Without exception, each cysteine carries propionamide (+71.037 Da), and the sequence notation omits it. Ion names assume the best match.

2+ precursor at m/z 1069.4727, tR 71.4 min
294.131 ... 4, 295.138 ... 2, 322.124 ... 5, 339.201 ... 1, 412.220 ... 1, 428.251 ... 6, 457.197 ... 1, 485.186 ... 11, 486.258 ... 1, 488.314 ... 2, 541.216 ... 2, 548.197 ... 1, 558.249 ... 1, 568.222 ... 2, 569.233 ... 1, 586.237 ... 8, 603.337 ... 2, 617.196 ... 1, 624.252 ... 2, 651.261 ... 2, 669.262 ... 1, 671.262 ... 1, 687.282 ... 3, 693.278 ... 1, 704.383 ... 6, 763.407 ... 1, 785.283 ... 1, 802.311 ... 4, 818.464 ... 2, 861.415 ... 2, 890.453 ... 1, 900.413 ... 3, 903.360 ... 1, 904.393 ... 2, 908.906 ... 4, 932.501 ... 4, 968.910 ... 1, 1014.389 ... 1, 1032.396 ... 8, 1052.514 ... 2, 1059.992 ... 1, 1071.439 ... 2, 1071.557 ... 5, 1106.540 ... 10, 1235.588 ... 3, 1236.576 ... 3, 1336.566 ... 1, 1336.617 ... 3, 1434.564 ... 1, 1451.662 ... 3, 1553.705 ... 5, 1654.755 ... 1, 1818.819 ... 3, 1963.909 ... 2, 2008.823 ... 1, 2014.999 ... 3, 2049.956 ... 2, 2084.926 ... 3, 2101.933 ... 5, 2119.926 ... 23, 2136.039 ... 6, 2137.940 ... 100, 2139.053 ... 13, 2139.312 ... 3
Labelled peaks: 488.314 -> y4; 603.337 -> y5; 704.383 -> y6; 932.501 -> y8; 1106.540 -> y9; 1235.588 -> y10; 1336.617 -> y11; 1451.662 -> y12; 908.906 -> y15 2+; 1963.909 -> y16; 322.124 -> b2; 485.186 -> b3; 586.237 -> b4; 687.282 -> b5; 802.311 -> b6; 903.360 -> b7; 1032.396 -> b8; 1434.564 -> b11; 900.413 -> y15-NH3 2+; 568.222 -> b4-H2O; 669.262 -> b5-H2O; 1014.389 -> b8-H2O; 294.131 -> a2; 457.197 -> a3; 2137.940 -> parent
Best match: CFYTTDTECDLTDEIVK (0.99)
Mods: only the fixed ones
Matched intensity: 62%
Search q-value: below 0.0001
Organism: Homo sapiens
Neutral mass: 2136.931 Da
Stretches of unproven order: D10-L11, E14-K17

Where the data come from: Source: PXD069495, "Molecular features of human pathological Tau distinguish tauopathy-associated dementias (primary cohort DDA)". Sample from Homo sapiens. Protease for the digest: trypsin. Acquired on timsTOF Pro.